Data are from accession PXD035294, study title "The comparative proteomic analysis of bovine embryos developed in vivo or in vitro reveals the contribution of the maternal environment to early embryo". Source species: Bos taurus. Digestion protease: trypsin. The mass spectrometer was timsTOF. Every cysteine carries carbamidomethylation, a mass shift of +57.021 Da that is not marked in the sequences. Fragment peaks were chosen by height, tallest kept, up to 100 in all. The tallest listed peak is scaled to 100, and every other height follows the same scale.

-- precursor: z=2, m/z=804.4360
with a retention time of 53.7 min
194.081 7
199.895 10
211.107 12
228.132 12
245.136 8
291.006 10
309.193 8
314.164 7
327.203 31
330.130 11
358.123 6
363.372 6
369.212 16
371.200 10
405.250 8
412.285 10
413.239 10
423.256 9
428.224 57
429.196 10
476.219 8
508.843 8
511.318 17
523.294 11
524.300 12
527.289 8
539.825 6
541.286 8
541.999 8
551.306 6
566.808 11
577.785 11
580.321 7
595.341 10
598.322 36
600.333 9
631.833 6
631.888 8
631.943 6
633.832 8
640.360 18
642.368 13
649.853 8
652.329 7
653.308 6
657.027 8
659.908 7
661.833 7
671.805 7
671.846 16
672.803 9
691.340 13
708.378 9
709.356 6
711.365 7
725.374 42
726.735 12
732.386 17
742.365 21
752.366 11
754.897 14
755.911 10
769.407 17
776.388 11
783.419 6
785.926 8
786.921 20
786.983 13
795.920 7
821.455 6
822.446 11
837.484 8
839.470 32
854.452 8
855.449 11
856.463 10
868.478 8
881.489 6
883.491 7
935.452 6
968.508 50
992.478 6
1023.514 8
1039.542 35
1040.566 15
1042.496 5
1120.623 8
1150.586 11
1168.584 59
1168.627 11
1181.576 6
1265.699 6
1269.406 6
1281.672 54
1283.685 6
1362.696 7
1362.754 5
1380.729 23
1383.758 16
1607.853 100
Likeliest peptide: VQVLEAELQAVGHSK
Match confidence: 99%
Modifications: none
Elemental formula: C70H118N20O23
Error: -6.5 ppm
Backbone bonds with an ion: 11 of 14
From protein: Golgin A3 (GOLGA3, A0AAA9SFD3)
Peak annotations:
b2-NH3 211.107
b2 228.132
b3-H2O 309.193
b3 327.203
y3 371.200
b4-NH3 423.256
y4 428.224
y5 527.289
b5-H2O 551.306
y6-H2O 580.321
y6 598.322
b6 640.360
y7-H2O 708.378
y7-NH3 709.356
b7-NH3 752.366
y14++ 754.897
b7 769.407
precursor-NH3++ 795.920
y8-H2O 821.455
y8-NH3 822.446
y8 839.470
y9 968.508
y10 1039.542
y11-H2O 1150.586
y11 1168.584
y12 1281.672
y13 1380.729
precursor 1607.853